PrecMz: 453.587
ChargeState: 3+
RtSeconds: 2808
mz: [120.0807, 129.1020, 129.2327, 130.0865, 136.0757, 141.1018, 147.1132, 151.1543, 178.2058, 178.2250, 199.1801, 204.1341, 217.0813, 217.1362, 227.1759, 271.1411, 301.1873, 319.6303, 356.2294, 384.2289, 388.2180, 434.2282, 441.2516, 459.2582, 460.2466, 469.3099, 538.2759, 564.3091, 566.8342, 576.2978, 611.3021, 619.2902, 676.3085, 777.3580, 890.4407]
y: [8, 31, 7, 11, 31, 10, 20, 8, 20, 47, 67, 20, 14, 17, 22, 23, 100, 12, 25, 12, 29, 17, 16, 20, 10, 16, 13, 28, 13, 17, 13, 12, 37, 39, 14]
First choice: LLK[GG]ITGC[Carbamidomethyl]ASPGK
How sure: very high
Formula: C58H103N17O18S | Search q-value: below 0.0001 | Source protein: T-complex protein 1 subunit delta (CCT4, P50991) | Measured neutral mass: 1357.739 Da | Residues whose order the peaks leave open: none
Labelled peaks: y1 147.11; y2 204.13; y3 301.19; y4 388.22; y5 459.26; y6 619.29; y7 676.31; y8 777.36; y9 890.44; b2 227.18; b3 469.31; y1-H2O 129.10; y1-NH3 130.09; y5-H2O 441.25; a2 199.18; int LK[GG] 356.23

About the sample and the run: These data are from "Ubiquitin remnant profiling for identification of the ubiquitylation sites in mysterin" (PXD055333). The biological material was derived from Homo sapiens. Sample conditions: strain: HEK293T; material: cells; extract: K-ε-GG ubiquitin remnant peptide enrichment. The proteins were cleaved with trypsin. MS instrument: Orbitrap Fusion Lumos | fragmentation: HCD.